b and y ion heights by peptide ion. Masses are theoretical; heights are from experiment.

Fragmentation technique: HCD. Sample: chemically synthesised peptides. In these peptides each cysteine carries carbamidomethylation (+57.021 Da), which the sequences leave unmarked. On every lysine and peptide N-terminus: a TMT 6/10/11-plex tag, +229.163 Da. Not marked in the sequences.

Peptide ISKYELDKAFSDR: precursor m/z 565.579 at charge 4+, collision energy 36
175.119	749	y1
343.254	94	b1
377.178	16	y3
394.276	78	b3²⁺
475.807	62	b4²⁺
476.774	453	y6²⁺
524.246	31	y4
534.288	47	y7²⁺
540.329	203	b5²⁺
555.678	172	b8³⁺
579.357	187	b9³⁺
590.830	140	y8²⁺
595.283	47	y5
596.871	47	b6²⁺
610.677	16	y11³⁺
628.380	187	b10³⁺
639.688	250	y12³⁺
654.384	406	b7²⁺
657.390	62	b11³⁺
695.733	999	b12³⁺
736.883	31	y10²⁺

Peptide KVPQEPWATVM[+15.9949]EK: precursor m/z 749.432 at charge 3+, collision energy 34
294.218	100	b1²⁺
326.681	40	y3²⁺
343.752	260	b2²⁺
376.215	20	y4²⁺
376.276	260	y1
392.278	20	b3²⁺
456.308	330	b4²⁺
505.318	230	y2
520.829	999	b5²⁺
555.297	10	y7²⁺
569.355	549	b6²⁺
587.428	250	b1
603.823	70	y8²⁺
652.354	210	y3
662.395	410	b7²⁺
686.497	300	b2
697.913	380	b8²⁺
748.437	190	b9²⁺
751.422	90	y4
797.971	40	b10²⁺
852.470	120	y5
911.608	70	b4
923.507	80	y6
1040.651	190	b5
1109.586	20	y7
1206.639	40	y8
1323.782	10	b7

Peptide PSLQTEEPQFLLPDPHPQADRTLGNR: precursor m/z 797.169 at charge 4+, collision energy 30
175.119	10	y1
414.255	10	b2
454.573	40	y12³⁺
525.266	60	y14³⁺
527.339	40	b3
562.961	20	y15³⁺
564.299	50	y10²⁺
655.398	100	b4
681.355	999	y12²⁺
716.416	20	y6
724.715	60	y19³⁺
738.869	20	y13²⁺
756.445	60	b5
787.395	579	y14²⁺
843.937	190	y15²⁺
844.426	150	y22³⁺
885.488	140	b6
900.479	160	y16²⁺
974.013	140	y17²⁺
1014.531	579	b7
1030.039	20	b16²⁺
1030.539	10	y9
1038.043	30	y18²⁺
1086.569	110	y19²⁺
1111.583	10	b8
1239.642	80	b9
1361.703	20	y12
1386.710	30	b10
1499.794	10	b11

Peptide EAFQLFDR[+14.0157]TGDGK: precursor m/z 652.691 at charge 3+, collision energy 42
353.700	20	y5²⁺
359.213	260	b1
376.276	90	y1
430.250	280	b2
433.297	999	y2
438.759	210	y6²⁺
548.324	110	y3
569.806	30	y8²⁺
577.318	250	b3
605.346	170	y4
625.840	20	b8²⁺
626.348	40	y9²⁺
704.875	20	b10²⁺
705.377	400	b4
706.393	220	y5
762.388	360	b11²⁺
763.912	60	y11²⁺
790.899	20	b12²⁺
799.430	50	y12²⁺
818.461	130	b5
965.529	20	b6
1080.556	100	b7

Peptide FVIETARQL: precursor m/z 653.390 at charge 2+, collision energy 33
132.102	20	y1
260.160	110	y2
377.239	629	b1
416.262	50	y3
476.307	390	b2
487.299	60	y4
523.813	999	b7²⁺
587.843	280	b8²⁺
588.346	539	y5
589.391	260	b3
717.389	140	y6
718.434	350	b4
819.481	130	b5
830.473	200	y7
890.518	100	b6
929.541	240	y8